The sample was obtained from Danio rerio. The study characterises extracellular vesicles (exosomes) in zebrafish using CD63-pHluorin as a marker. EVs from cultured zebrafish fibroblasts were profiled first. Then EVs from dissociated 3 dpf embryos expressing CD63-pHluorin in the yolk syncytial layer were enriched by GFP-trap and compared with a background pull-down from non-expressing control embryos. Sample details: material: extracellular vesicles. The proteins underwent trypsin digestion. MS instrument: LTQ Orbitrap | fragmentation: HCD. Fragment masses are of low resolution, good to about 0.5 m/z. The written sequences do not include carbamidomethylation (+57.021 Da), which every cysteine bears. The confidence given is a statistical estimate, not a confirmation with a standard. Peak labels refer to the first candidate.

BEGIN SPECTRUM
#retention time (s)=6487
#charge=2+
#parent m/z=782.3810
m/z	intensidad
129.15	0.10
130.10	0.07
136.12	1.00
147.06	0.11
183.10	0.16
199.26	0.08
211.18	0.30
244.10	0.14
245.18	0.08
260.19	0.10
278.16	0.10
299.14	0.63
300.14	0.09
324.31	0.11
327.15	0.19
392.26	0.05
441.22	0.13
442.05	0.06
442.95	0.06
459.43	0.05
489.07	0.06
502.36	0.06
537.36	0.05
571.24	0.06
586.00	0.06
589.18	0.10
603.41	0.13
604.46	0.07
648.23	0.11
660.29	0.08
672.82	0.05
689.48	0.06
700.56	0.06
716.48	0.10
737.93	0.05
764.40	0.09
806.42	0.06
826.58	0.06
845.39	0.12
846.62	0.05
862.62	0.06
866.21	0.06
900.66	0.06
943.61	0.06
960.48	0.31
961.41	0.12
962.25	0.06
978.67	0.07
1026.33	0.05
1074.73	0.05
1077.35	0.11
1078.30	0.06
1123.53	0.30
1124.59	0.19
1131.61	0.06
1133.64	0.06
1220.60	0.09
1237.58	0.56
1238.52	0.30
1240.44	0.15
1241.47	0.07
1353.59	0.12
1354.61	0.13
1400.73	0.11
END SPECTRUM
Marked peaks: 129.15 y1-H2O | 147.06 y1 | 260.19 y2 | 299.14 a2 | 327.15 b2 | 441.22 b3 | 502.36 y4 | 603.41 y5 | 716.48 y6 | 845.39 y7 | 960.48 y8 | 961.41 b7 | 962.25 b7 iso1 | 1123.53 y9 | 1124.59 y9 iso1 | 1220.60 y10-NH3 | 1237.58 y10 | 1238.52 y10 iso1 | 1400.73 y11
Peptide: YYNYDELTELLK [0.99]
PTMs: none; Molecular formula: C73H106N14O24; Theoretical neutral mass: 1562.7504 Da; Precursor error: -1.9 ppm; Backbone bonds with an ion: 10 of 11; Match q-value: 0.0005; Source protein: Carboxypeptidase D isoform X1 (cpda, A0ACD6B5H7); Observed mass: 1562.747 Da; Order taken from the database: E9-L10